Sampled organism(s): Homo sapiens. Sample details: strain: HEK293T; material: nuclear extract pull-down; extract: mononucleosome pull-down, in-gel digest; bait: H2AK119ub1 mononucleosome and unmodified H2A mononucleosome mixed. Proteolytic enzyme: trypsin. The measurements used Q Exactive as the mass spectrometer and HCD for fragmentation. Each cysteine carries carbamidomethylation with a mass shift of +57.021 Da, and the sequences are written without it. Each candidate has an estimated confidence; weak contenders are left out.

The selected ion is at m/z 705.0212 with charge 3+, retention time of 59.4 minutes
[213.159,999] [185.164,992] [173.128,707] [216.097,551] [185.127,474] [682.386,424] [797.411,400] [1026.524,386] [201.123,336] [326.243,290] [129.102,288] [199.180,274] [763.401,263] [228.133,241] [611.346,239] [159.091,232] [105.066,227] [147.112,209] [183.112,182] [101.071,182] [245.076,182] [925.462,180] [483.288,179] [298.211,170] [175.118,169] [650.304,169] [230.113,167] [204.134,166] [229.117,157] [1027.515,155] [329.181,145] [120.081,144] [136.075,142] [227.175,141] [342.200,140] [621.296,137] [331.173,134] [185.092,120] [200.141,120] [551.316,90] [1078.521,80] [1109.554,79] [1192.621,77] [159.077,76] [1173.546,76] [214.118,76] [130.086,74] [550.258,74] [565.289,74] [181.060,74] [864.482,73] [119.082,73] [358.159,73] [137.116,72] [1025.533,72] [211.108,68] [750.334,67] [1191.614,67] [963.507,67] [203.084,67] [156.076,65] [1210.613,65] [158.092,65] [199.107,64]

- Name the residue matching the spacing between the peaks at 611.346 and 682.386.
  The step is 71.040; alanine (A) has residue mass 71.037 and matches it.

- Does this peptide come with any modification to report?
  Yes, it is modified: oxidation on M10 and a heavy SILAC label on R19.

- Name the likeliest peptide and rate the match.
  LVILDEADAM(+15.99)TQDAQNALR(+10.01)
How sure: very high
Alternatives: none in contention

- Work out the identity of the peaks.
  y1	185.13
y2	298.21
y4	483.29
y5	611.35
y6	682.39
y7	797.41
y8	925.46
y9	1026.52
y10	1173.55
b2	213.16
b3	326.24
y10-64	1109.55
a2	185.16
internal-ILD	342.20
internal-LDE	358.16
Imm-Q	101.07

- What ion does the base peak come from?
  The ion observed at m/z 213.159 is b2. It represents the first 2 residues (LV), charge 1+.

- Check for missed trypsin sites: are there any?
  Missed sites: 0.

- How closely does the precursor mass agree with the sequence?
  The calculated m/z comes out at 705.0205, for an error of +1.0 ppm.